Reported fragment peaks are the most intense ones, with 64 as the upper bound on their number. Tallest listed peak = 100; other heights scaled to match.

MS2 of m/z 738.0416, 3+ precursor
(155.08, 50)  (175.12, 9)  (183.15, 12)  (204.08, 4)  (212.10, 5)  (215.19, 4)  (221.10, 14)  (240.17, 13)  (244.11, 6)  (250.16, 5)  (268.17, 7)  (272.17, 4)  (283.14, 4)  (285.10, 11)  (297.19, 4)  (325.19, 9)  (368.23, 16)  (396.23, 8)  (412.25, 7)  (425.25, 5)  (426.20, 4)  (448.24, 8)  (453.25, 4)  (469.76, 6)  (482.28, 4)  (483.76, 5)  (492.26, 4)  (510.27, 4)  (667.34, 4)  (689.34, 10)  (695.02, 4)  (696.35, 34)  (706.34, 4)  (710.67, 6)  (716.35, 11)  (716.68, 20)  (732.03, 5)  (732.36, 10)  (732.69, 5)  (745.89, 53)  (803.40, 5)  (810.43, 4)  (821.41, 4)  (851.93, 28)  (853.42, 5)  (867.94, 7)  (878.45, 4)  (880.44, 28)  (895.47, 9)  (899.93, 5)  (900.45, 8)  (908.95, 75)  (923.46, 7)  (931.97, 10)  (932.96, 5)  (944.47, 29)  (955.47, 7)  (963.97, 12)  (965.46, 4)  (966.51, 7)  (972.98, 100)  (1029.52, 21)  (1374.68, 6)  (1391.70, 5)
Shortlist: {"GPIGAGGPDVPAGAEAPPSGERPR": "99%"}
Modified residues: none | Calculated mass: 2211.1032 Da | Explained intensity: 75% | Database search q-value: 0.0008 | Neutral mass: 2211.103 Da
Peak identities:
(155.08, 50) [b2]  (175.12, 9) [y1]  (183.15, 12) [none]  (204.08, 4) [none]  (212.10, 5) [internal-GGP]  (215.19, 4) [none]  (221.10, 14) [none]  (240.17, 13) [a3]  (244.11, 6) [none]  (250.16, 5) [b3-H2O]  (268.17, 7) [b3]  (272.17, 4) [y2]  (283.14, 4) [internal-AGGP]  (285.10, 11) [none]  (297.19, 4) [a4]  (325.19, 9) [b4]  (368.23, 16) [a5]  (396.23, 8) [b5]  (412.25, 7) [none]  (425.25, 5) [a6]  (426.20, 4) [internal-PAGAE]  (448.24, 8) [y8++]  (453.25, 4) [b6]  (469.76, 6) [none]  (482.28, 4) [none]  (483.76, 5) [y9++]  (492.26, 4) [b7-H2O]  (510.27, 4) [b7]  (667.34, 4) [none]  (689.34, 10) [none]  (695.02, 4) [none]  (696.35, 34) [y14++]  (706.34, 4) [none]  (710.67, 6) [none]  (716.35, 11) [none]  (716.68, 20) [none]  (732.03, 5) [none]  (732.36, 10) [prec-NH3+++]  (732.69, 5) [none]  (745.89, 53) [y15++]  (803.40, 5) [y16++]  (810.43, 4) [none]  (821.41, 4) [b10]  (851.93, 28) [y17++]  (853.42, 5) [none]  (867.94, 7) [none]  (878.45, 4) [y8-NH3]  (880.44, 28) [y18++]  (895.47, 9) [y8]  (899.93, 5) [none]  (900.45, 8) [none]  (908.95, 75) [y19++]  (923.46, 7) [none]  (931.97, 10) [none]  (932.96, 5) [none]  (944.47, 29) [y20++]  (955.47, 7) [none]  (963.97, 12) [y21-H2O++]  (965.46, 4) [none]  (966.51, 7) [y9]  (972.98, 100) [y21++]  (1029.52, 21) [y22++]  (1374.68, 6) [y14-NH3]  (1391.70, 5) [y14]

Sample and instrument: The origin of the sample is Ectocarpus siliculosus. The sample: strain: Ec32; material: histones from isolated nuclei; extract: acid-extracted histones, SDS-PAGE gel band, protease digest. Proteins were digested with trypsin. Fragment spectra were generated by HCD and measured on Q Exactive HF-X.